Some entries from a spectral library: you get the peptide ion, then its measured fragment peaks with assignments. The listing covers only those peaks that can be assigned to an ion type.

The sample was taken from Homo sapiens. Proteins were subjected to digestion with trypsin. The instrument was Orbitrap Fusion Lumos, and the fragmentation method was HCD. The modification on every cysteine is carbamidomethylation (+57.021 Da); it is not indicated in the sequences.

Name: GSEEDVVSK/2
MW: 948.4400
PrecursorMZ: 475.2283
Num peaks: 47
117.0662 32 a2+
127.0506 23 b2-H2O+
129.1027 28 y1-H2O+
130.0867 14 y1-NH3+
145.0611 29 b2+
147.1131 29 y1+
171.1497 8 internal VV-CO
187.1080 13 internal VS
189.0873 20 internal SE-CO
199.0719 10 internal SE-H2O
199.1443 3 internal VV
215.1027 7 internal DV
216.1347 15 y2-H2O+
217.0825 15 internal SE
227.0667 2 internal ED-H2O
231.0984 3 internal EE-CO
234.1453 100 y2+
241.0824 13 internal EE-H2O
245.0772 10 internal ED
256.0932 21 b3-H2O+
259.0923 6 internal EE
274.1028 3 b3+
314.1721 5 internal DVV
315.2047 3 y3-H2O+
326.1350 4 internal EDV-H2O
328.1126 2 internal SEE-H2O
333.2141 61 y3+
344.1455 18 internal EDV
346.1283 2 internal SEE
356.1096 18 internal EED-H2O
374.1201 12 internal EED
385.1365 3 b4-H2O+
394.1958 2 y7-H2O++
432.2834 23 y4+
437.7102 2 y8-H2O++
443.2149 4 internal EDVV
461.1516 3 internal SEED
466.2243 9 prec-H2O++
473.1891 13 internal EEDV
500.1640 6 b5-H2O+
529.2991 2 y5-H2O+
547.3099 45 y5+
599.2311 6 b6-H2O+
658.3421 15 y6-H2O+
676.3528 71 y6+
787.3850 20 y7-H2O+
805.3959 45 y7+
Conf.: 99%

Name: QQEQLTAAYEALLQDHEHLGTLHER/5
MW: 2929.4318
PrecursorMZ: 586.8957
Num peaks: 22
110.0718 36 H immonium
136.0761 100 Y immonium
175.1199 27 y1+
239.1146 68 b2-H2O+
352.1990 18 internal TLH
364.1522 14 internal AYE
514.2200 18 b4+
605.8009 15 y10-H2O++
614.8153 14 y10++
627.3187 28 b5+
672.3257 21 y11++
710.3593 17 b6-H2O+
712.3807 31 y6+
727.8461 19 y12-NH3++
736.3564 22 y12++
781.3896 14 b7-H2O+
792.9000 50 y13++
825.4672 17 y7+
849.4438 27 y14++
884.9603 38 y15++
949.4865 23 y16++
962.5185 16 y8+
Conf.: 99%

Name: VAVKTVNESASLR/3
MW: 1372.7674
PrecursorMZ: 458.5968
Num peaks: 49
131.0822 6 internal SA-CO
143.1185 77 a2+
158.0930 9 y1-NH3+
159.0770 5 internal SA
171.1135 45 b2+
173.1292 15 internal TV-CO
175.1196 50 y1+
201.1242 9 internal TV
216.0985 10 internal NE-CO
228.1715 21 internal VK
230.1508 5 internal KT
242.1869 10 a3+
244.0932 6 internal NE
271.1775 11 y2-NH3+
288.2040 14 y2+
299.2078 5 internal AVK
311.2093 7 internal VKT-H2O
329.2200 12 internal VKT
358.2111 8 y3-NH3+
375.2368 54 y3+
429.2489 6 y4-NH3+
446.2741 74 y4+
471.3315 5 a5+
481.3172 9 b5-H2O+
499.3277 9 b5+
515.2963 5 y5-H2O+
516.2806 5 y5-NH3+
533.3068 100 y5+
543.8016 9 b11++
544.2974 13 y10-NH3++
552.8068 39 y10++
580.3872 6 b6-H2O+
593.3375 6 y11-H2O++
602.3427 9 y11++
637.8605 9 y12++
644.3386 12 y6-H2O+
662.3503 42 y6+
712.4420 9 b7+
758.3871 7 y7-H2O+
759.3708 9 y7-NH3+
776.3942 56 y7+
857.4495 5 y8-H2O+
858.4418 7 y8-NH3+
875.4630 47 y8+
958.4995 20 y9-H2O+
959.4918 20 y9-NH3+
976.5111 96 y9+
1087.5817 5 y10-NH3+
1104.6058 12 y10+
Conf.: 99%